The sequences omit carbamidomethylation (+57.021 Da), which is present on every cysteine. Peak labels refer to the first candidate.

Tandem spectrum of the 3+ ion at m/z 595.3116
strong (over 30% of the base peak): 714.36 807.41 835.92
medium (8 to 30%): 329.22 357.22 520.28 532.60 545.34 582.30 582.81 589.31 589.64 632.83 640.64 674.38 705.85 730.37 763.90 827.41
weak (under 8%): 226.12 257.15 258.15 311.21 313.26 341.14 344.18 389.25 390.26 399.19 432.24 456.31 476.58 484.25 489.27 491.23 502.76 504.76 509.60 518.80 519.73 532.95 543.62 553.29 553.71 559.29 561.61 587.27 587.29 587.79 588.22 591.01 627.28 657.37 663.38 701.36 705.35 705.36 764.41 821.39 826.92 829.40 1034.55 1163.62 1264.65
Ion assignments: 389.25 is y3 +NKK, 545.34 is y5 +GV, 674.38 is y6 +E, 489.27 is y9(2+) +GFV, 1034.55 is y10 +G, 1163.62 is y11 +E, 582.30 is y11(2+), 1264.65 is y12 +T, 632.83 is y12(2+), 714.36 is y13(2+) +Y, 763.90 is y14(2+) +V, 509.60 is y14(3+), 807.41 is y15(2+) +S, 835.92 is y16(2+) +G, 258.15 is b3 +LGS, 357.22 is b4 +V, 520.28 is b5 +Y, 657.37 is y6-NH3, 705.36 is y13-H2O(2+), 705.85 is y13-NH3(2+), 826.92 is y16-H2O(2+), 827.41 is y16-NH3(2+), 589.31 is parent-H2O(3+), 589.64 is parent-NH3(3+)
Sequence: LGSVYTEGGFVEGVNKK (99%)
Bond coverage: 11 of 16
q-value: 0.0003
Protein's organism: Bos taurus
Observed mass: 1782.913 Da
Residues whose order the peaks leave open: G9-V11, G13-V14, N15-K17

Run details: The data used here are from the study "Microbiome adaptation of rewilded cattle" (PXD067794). Source species: Bos taurus. Sample conditions: material: feces; setting: rewilded free-ranging herd, forest and coastal foraging; extract: microbial cell protein, in-gel tryptic digest. Digested with trypsin. The instrument in this experiment was timsTOF Pro.